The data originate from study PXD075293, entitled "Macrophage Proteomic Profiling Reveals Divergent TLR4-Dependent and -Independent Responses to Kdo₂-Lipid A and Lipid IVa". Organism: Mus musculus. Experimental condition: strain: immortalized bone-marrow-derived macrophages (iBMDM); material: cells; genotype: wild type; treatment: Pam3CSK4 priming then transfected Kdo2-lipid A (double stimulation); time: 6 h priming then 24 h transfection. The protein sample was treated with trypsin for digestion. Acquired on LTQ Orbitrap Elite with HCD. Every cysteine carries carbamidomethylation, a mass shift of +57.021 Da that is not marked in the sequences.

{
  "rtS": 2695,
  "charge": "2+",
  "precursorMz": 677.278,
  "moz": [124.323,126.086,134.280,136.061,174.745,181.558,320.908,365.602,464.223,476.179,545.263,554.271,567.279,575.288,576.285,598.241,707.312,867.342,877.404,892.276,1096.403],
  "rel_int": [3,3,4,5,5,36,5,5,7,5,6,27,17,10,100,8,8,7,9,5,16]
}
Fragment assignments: {"y3": 464.22, "y9^2": 598.24, "y5": 707.31, "y6": 867.34, "y8": 1096.40}
First choice: SAVDNCQDSW(ox)R - medium